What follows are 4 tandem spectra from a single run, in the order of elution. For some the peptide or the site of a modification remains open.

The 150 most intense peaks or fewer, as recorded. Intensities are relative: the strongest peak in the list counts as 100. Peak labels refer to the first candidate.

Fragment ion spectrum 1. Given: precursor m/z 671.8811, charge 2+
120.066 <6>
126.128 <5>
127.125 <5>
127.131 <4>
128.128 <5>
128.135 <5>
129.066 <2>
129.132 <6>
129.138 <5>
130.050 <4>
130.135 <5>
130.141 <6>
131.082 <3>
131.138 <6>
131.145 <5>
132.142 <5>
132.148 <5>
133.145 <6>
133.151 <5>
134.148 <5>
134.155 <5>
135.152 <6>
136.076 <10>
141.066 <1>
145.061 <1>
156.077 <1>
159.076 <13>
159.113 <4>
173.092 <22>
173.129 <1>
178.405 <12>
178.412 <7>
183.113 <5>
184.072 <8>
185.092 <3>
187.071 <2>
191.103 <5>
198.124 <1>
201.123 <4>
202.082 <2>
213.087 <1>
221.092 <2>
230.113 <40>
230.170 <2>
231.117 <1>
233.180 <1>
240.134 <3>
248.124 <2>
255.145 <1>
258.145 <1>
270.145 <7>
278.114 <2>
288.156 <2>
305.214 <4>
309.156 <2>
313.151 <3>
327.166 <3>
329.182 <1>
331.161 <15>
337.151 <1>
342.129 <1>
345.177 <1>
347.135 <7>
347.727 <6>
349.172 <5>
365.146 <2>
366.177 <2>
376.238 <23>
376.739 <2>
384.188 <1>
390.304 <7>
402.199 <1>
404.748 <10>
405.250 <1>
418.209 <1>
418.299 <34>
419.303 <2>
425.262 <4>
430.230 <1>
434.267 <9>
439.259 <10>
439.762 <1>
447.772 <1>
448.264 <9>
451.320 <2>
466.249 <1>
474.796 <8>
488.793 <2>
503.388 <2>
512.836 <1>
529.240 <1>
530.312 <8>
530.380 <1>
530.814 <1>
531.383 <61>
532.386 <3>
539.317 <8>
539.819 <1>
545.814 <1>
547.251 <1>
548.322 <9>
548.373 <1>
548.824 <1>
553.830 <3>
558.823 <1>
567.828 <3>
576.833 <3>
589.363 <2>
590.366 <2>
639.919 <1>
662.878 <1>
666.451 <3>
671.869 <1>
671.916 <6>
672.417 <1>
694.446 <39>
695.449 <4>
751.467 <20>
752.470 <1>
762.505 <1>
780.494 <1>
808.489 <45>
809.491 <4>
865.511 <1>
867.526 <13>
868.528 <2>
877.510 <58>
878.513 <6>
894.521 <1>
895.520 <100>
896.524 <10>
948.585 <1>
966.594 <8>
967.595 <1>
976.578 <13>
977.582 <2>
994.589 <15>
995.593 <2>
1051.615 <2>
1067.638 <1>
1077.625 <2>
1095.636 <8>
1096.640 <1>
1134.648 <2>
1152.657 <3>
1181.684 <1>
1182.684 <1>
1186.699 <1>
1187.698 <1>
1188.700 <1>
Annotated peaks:
ion	m/z
y1	120.066
y2	191.103
y3	248.124
y4	349.172
b1	418.299
b2	531.383
b3	694.446
b4	751.467
b5	808.489
b6	895.520
b7	994.589
b8	1095.636
b9	1152.657
y2-H2O	173.092
y3-H2O	230.113
y4-H2O	331.161
y5-H2O	430.230
b6-H2O	877.510
b7-H2O	976.578
b8-H2O	1077.625
b9-H2O	1134.648
a1	390.304
a2	503.388
a3	666.451
a5	780.494
a6	867.526
a7	966.594
a8	1067.638
prec-H2O^2	662.878
GA internal	129.066
TG-CO internal	131.082
TG-H2O internal	141.066
GS internal	145.061
TG internal	159.076
VT-CO internal	173.129
VT-H2O internal	183.113
GGS-H2O internal	184.072
VT internal	201.123
GGS internal	202.082
YG internal	221.092
VTG-H2O internal	240.134
VTG internal	258.145
SVT-H2O internal	270.145
YGG internal	278.114
SVT internal	288.156
VTGA internal	329.182
GSVT internal	345.177
YGGS internal	365.146
imm. Y	136.076
intact tag	305.214
reporter	126.128
reporter	127.125
reporter	127.131
reporter	128.128
reporter	128.135
reporter	129.132
reporter	129.138
reporter	130.135
reporter	130.141
reporter	131.138
reporter	131.145
reporter	132.142
reporter	132.148
reporter	133.145
reporter	133.151
reporter	134.148
reporter	134.155
reporter	135.152
y3-H2O+i	231.117
b1+i	419.303
b2+i	532.386
b3+i	695.449
b4+i	752.470
b5+i	809.491
a6+i	868.528
b6-H2O+i	878.513
b6+i	896.524
a7+i	967.595
b7-H2O+i	977.582
b7+i	995.593
b8+i	1096.640
Potential peptides:
  [TMTpro]-IIYGGSVTGAT (almost certain)
Precursor mass error: +0.9 ppm; Share of listed intensity explained: 77%

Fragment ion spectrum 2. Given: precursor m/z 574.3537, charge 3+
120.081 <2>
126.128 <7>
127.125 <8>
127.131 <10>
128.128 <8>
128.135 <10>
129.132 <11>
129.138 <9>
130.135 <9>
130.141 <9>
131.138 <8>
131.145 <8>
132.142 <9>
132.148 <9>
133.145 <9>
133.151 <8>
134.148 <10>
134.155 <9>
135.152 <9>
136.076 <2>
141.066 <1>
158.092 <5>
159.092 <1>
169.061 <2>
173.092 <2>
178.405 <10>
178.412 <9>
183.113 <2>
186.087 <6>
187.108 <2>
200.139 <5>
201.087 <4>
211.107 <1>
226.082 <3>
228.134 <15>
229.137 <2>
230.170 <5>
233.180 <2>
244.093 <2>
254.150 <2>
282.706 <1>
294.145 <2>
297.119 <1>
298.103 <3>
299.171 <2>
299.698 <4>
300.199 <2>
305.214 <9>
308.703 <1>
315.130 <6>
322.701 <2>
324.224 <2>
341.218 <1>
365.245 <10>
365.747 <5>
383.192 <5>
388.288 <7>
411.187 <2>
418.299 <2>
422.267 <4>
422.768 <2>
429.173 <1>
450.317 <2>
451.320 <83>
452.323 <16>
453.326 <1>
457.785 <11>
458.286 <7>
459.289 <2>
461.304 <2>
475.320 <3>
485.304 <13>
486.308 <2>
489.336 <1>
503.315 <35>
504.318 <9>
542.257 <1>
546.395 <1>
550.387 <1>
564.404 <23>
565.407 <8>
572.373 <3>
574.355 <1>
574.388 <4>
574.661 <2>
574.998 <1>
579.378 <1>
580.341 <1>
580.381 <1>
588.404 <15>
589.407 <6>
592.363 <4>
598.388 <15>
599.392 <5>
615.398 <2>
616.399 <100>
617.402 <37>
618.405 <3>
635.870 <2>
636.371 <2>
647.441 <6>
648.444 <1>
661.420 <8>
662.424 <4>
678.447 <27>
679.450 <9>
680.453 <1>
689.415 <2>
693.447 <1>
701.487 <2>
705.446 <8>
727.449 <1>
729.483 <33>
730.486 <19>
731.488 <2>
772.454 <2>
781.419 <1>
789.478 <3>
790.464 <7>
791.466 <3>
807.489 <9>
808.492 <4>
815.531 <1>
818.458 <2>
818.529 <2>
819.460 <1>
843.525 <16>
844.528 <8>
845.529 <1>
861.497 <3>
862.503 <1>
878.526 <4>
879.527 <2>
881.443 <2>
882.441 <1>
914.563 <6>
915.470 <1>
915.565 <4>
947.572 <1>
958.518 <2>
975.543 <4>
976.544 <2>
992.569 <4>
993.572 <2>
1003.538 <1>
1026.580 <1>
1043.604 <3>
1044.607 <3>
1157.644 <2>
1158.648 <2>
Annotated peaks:
ion	m/z
y1	451.320
y2	564.404
y2^2	282.706
y3	678.447
y4	807.489
y5	878.526
y6	992.569
b2	503.315
b3	616.399
b4	729.483
b5	843.525
b6	914.563
b7	1043.604
b8	1157.644
y2-H2O	546.395
y3-NH3	661.420
y4-H2O	789.478
y4-NH3	790.464
y5-NH3	861.497
y6-NH3	975.543
b2-H2O	485.304
b3-H2O	598.388
b7-NH3	1026.580
a2	475.320
a3	588.404
a4	701.487
a5	815.531
prec^3	574.355
NA-CO internal	158.092
AE-CO internal	173.092
NA internal	186.087
IN-CO internal	200.139
AE internal	201.087
EN-H2O internal	226.082
IN internal	228.134
EN internal	244.093
NAE-H2O internal	297.119
INA internal	299.171
NAE internal	315.130
IIN internal	341.218
NAEN internal	429.173
intact tag	305.214
reporter	126.128
reporter	127.125
reporter	127.131
reporter	128.128
reporter	128.135
reporter	129.132
reporter	129.138
reporter	130.135
reporter	130.141
reporter	131.138
reporter	131.145
reporter	132.142
reporter	132.148
reporter	133.145
reporter	133.151
reporter	134.148
reporter	134.155
reporter	135.152
IN internal+i	229.137
y1+i	452.323
y1+2i	453.326
b2-H2O+i	486.308
b2+i	504.318
y2+i	565.407
a3+i	589.407
b3-H2O+i	599.392
b3+i	617.402
b3+2i	618.405
y3-NH3+i	662.424
y3+i	679.450
y3+2i	680.453
b4+i	730.486
b4+2i	731.488
y4-NH3+i	791.466
y4+i	808.492
b5+i	844.528
b5+2i	845.529
y5-NH3+i	862.503
y5+i	879.527
b6+i	915.565
y6-NH3+i	976.544
y6+i	993.572
b7+i	1044.607
b8+i	1158.648
Potential peptides:
  [TMTpro]-PTIINAENLK[TMTpro] (almost certain)
Precursor mass error: +0.7 ppm; Share of listed intensity explained: 82%

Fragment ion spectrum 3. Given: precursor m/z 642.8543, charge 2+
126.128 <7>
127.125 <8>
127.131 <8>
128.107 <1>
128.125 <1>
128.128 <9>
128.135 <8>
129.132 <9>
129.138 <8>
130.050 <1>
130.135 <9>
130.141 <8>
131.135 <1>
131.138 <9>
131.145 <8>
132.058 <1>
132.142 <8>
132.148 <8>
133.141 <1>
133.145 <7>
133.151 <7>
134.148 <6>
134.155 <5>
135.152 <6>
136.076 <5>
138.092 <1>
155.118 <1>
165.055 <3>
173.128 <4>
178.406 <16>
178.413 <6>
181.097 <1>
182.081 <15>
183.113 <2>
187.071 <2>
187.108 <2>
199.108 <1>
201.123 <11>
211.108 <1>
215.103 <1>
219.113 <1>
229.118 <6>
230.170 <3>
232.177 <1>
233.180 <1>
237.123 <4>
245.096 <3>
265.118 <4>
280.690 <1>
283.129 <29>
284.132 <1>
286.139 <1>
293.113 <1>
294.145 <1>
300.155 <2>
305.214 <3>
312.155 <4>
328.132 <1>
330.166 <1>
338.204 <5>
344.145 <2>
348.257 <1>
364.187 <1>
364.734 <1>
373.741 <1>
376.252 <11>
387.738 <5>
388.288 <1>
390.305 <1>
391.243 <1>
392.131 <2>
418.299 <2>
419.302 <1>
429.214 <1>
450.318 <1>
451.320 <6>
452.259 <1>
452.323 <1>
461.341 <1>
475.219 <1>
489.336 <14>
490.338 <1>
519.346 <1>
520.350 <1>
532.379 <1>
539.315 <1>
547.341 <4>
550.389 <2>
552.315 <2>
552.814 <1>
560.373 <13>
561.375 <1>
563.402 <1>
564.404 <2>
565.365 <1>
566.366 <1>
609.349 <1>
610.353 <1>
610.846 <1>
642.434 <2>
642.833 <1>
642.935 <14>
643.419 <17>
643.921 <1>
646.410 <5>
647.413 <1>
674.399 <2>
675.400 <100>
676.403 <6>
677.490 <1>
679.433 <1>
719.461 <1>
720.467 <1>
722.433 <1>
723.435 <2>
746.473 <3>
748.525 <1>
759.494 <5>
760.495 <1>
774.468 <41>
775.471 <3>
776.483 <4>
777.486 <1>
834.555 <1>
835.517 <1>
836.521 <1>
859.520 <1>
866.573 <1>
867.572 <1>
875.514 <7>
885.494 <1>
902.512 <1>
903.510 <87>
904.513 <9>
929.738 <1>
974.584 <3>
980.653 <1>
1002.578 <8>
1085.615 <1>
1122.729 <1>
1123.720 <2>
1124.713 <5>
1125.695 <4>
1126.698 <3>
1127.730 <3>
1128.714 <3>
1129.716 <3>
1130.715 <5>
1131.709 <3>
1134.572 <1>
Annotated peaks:
ion	m/z
y1	182.081
y2	283.129
b1	376.252
b2	489.336
b3	560.373
b4	675.400
b5	774.468
b6	903.510
b7	1002.578
y2-H2O	265.118
y3-H2O	364.187
b6-H2O	885.494
b8-H2O	1085.615
a1	348.257
a2	461.341
a3	532.379
a5	746.473
a6	875.514
a7	974.584
VT-CO internal	173.128
VT-H2O internal	183.113
AD internal	187.071
DV-CO internal	187.108
VT internal	201.123
VE-H2O internal	211.108
DV internal	215.103
VE internal	229.118
ADV internal	286.139
LAD internal	300.155
EVT-H2O internal	312.155
EVT internal	330.166
DVE internal	344.145
imm. Y	136.076
intact tag	305.214
reporter	126.128
reporter	127.125
reporter	127.131
reporter	128.125
reporter	128.128
reporter	128.135
reporter	129.132
reporter	129.138
reporter	130.135
reporter	130.141
reporter	131.135
reporter	131.138
reporter	131.145
reporter	132.142
reporter	132.148
reporter	133.141
reporter	133.145
reporter	133.151
reporter	134.148
reporter	134.155
reporter	135.152
y2+i	284.132
b2+i	490.338
b3+i	561.375
b4+i	676.403
b5+i	775.471
b6+i	904.513
Potential peptides:
  [TMTpro]-ALADVEVTY (almost certain)
Precursor mass error: +0.5 ppm; Share of listed intensity explained: 74%

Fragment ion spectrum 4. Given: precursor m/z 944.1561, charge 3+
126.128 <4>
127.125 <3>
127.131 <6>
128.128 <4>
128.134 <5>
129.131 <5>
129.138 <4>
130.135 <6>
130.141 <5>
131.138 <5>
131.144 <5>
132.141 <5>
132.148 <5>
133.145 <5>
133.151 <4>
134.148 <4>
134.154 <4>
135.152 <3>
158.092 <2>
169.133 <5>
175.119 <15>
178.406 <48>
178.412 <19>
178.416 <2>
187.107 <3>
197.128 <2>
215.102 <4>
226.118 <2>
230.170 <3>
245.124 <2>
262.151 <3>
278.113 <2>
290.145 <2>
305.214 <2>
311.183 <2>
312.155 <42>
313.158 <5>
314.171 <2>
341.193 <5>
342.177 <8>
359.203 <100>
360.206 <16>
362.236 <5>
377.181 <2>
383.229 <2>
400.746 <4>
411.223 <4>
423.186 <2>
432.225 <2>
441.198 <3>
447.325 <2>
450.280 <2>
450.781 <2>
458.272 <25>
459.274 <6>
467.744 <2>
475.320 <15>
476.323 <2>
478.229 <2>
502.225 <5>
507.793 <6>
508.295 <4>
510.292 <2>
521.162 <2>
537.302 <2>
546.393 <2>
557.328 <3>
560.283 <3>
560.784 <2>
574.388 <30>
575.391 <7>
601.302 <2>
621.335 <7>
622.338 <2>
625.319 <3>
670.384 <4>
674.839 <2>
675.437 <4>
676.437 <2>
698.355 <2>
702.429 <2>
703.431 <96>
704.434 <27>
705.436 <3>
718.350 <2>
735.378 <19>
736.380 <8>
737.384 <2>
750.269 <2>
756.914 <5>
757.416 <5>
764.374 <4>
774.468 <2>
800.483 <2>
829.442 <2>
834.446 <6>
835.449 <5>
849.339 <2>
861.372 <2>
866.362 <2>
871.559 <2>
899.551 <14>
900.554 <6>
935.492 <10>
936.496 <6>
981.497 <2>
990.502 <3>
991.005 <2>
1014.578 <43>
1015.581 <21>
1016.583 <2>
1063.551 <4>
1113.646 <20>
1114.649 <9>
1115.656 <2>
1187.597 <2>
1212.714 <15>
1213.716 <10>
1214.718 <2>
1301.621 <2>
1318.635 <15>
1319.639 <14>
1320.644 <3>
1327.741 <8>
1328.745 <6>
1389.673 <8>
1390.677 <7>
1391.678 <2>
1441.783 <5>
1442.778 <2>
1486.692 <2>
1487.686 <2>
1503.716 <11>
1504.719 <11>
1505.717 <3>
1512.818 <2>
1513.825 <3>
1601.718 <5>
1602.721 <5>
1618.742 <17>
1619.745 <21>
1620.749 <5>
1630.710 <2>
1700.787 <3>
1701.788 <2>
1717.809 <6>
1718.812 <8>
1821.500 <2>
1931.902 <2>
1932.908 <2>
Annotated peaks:
ion	m/z
y1	175.119
y2	262.151
y3	359.203
y4	458.272
y5	621.335
y6	735.378
y7	834.446
y8	935.492
y9	1063.551
y12	1318.635
y13	1389.673
y14	1503.716
y15	1618.742
y16	1717.809
y18	1931.902
b1	362.236
b2	475.320
b3	574.388
b4	703.431
b5	800.483
b6	899.551
b7	1014.578
b8	1113.646
b9	1212.714
b10	1327.741
b11	1441.783
b12	1512.818
y1-NH3	158.092
y2-NH3	245.124
y3-H2O	341.193
y3-NH3	342.177
y6-NH3	718.350
y12-NH3	1301.621
y14-NH3	1486.692
y15-NH3	1601.718
y16-NH3	1700.787
a2	447.325
a3	546.393
a4	675.437
a6	871.559
PV-CO internal	169.133
VD-CO internal	187.107
PV internal	197.128
VD internal	215.102
NY internal	278.113
PVD internal	312.155
VDV internal	314.171
VNY internal	377.181
PVDV internal	411.223
EPVD internal	441.198
TVNY internal	478.229
PVDVV internal	510.292
PVDVVD internal	625.319
intact tag	305.214
reporter	126.128
reporter	127.125
reporter	127.131
reporter	128.128
reporter	128.134
reporter	129.131
reporter	129.138
reporter	130.135
reporter	130.141
reporter	131.138
reporter	131.144
reporter	132.141
reporter	132.148
reporter	133.145
reporter	133.151
reporter	134.148
reporter	134.154
reporter	135.152
PVD internal+i	313.158
y3+i	360.206
y4+i	459.274
b2+i	476.323
b3+i	575.391
y5+i	622.338
a4+i	676.437
b4+i	704.434
b4+2i	705.436
y6+i	736.380
y6+2i	737.384
y7+i	835.449
b6+i	900.554
y8+i	936.496
b7+i	1015.581
b7+2i	1016.583
b8+i	1114.649
b8+2i	1115.656
b9+i	1213.716
b9+2i	1214.718
y12+i	1319.639
y12+2i	1320.644
b10+i	1328.745
y13+i	1390.677
y13+2i	1391.678
b11+i	1442.778
y14-NH3+i	1487.686
y14+i	1504.719
y14+2i	1505.717
b12+i	1513.825
y15-NH3+i	1602.721
y15+i	1619.745
y15+2i	1620.749
y16-NH3+i	1701.788
y16+i	1718.812
y18+i	1932.908
Potential peptides:
  [TMTpro]-GLVEPVDVVDNAD[Dehydrated]GTQTVNYVPSR (about even)
  [TMTpro]-GLVEPVDVVDNADGT[Dehydrated]QTVNYVPSR (about even)
The peaks do not settle the modification site.

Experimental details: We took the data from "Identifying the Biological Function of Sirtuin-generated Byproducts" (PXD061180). The origin of the sample is Homo sapiens. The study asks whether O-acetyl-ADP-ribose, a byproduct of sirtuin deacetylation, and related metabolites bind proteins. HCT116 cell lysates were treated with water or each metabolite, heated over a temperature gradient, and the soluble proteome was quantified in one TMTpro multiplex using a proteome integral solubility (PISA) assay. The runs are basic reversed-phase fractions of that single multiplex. Recorded for this sample: strain: HCT116; material: cell lysate; extract: soluble fraction after 48-58 °C heat gradient; multiplexed treatments: water control, O-acetyl-ADP-ribose, ADP-ribose, nicotinamide, NAD, AMP (1 mM each). The proteins had been digested by trypsin. The measurements used Orbitrap Fusion Lumos as the mass spectrometer and HCD for fragmentation.